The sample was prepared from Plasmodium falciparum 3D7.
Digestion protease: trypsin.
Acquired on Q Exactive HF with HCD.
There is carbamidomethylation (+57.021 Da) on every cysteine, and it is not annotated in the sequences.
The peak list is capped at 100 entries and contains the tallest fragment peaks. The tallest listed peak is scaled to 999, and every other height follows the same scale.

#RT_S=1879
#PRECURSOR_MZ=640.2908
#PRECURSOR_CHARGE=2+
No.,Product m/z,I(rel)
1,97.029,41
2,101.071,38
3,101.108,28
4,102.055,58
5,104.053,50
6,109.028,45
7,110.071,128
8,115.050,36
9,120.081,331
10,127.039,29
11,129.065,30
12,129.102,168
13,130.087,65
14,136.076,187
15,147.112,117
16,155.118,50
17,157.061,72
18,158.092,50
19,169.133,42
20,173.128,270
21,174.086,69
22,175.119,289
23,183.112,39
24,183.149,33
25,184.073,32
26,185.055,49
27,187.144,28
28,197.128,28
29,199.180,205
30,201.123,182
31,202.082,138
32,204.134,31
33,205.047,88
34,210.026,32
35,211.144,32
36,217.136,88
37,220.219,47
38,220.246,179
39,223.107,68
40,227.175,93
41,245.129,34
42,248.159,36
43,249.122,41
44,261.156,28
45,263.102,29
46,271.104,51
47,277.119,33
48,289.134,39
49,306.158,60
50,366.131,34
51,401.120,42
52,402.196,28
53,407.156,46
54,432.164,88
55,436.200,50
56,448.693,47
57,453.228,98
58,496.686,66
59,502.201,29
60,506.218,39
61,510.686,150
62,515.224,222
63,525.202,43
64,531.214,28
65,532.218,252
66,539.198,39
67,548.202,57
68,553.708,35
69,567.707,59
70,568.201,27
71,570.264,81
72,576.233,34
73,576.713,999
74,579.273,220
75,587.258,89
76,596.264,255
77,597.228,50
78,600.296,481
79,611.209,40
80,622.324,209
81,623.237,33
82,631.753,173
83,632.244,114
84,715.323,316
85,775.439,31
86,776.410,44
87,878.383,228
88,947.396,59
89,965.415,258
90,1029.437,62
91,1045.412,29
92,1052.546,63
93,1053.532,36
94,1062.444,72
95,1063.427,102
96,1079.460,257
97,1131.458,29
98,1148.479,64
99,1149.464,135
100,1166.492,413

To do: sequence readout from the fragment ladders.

The neutral mass is 1278.567 Da for the 2+ precursor at m/z 640.2908.

y-ion series, C-terminus onward, starting at 19.018 (water plus a proton):
y1 175.119: +156.101 = R
y2 306.158: +131.039 = M
y3 453.228: +147.070 = F
y4 600.296: +147.068 = F
y5 715.323: +115.027 = D
y6 878.383: +163.060 = Y
y7 965.415: +87.032 = S
y8 1079.460: +114.045 = N
y9 1166.492: +87.032 = S
MH+ minus the last y ion: 113.08 = L/I

The b series is read from the N-terminus and starts from a proton (1.007):
b2 201.123: +200.116 = tentatively L/I + S, or T + V, order unknown
b4 402.196: +201.073 = tentatively N + S, order unknown

The peptide assignment is ISNSYDFFMR, for which the calculated mass is 1278.570 Da. The ladders do not distinguish L from I.

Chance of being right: 99%
Marked peaks: 104.053 is immonium M | 120.081 is immonium F | 136.076 is immonium Y | 158.092 is y1-NH3 | 173.128 is a2 | 175.119 is y1 | 183.112 is b2-H2O | 201.123 is b2 | 289.134 is y2-NH3 | 306.158 is y2 | 366.131 is internal-SYD | 402.196 is b4 | 436.200 is y3-NH3 | 453.228 is y3 | 600.296 is y4 | 715.323 is y5 | 878.383 is y6 | 965.415 is y7 | 1079.460 is y8 | 1148.479 is y9-H2O | 1149.464 is y9-NH3 | 1166.492 is y9